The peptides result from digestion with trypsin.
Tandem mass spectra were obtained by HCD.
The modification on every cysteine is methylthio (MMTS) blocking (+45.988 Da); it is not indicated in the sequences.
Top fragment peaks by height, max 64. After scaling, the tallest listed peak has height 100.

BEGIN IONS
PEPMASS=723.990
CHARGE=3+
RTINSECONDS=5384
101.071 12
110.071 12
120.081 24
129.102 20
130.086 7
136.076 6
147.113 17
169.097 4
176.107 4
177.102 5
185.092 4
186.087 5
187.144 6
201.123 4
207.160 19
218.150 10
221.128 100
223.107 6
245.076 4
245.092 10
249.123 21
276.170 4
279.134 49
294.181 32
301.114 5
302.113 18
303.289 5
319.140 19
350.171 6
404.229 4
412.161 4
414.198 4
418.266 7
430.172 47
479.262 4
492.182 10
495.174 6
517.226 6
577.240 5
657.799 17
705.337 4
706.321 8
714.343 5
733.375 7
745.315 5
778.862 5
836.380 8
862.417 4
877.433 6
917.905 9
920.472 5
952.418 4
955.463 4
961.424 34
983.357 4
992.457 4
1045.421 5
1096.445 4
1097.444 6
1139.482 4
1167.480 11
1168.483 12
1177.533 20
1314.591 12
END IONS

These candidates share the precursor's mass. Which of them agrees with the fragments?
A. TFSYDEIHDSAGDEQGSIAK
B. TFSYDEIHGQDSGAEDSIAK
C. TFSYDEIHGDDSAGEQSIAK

B, which is TFSYDEIHGQDSGAEDSIAK. Ion matches (b and y): 12 for A, 15 for B and 12 for C.

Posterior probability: 0.99
Interpreted peaks: 101.07 immonium Q | 110.07 immonium H | 120.08 immonium F | 129.10 y1-H2O | 130.09 y1-NH3 | 136.08 immonium Y | 147.11 y1 | 186.09 int GQ | 201.12 y2-NH3 | 218.15 y2 | 221.13 a2 | 245.08 int DE | 249.12 b2 | 301.11 int GQD | 418.27 y4 | 495.17 int SYDE | 657.80 y13^2 | 705.34 y14-H2O^2 | 714.34 y14^2 | 733.38 y7 | 778.86 y15^2 | 836.38 y16^2 | 877.43 y9 | 917.91 y17^2 | 952.42 y18-H2O^2 | 961.42 y18^2 | 992.46 y10 | 1177.53 y12 | 1314.59 y13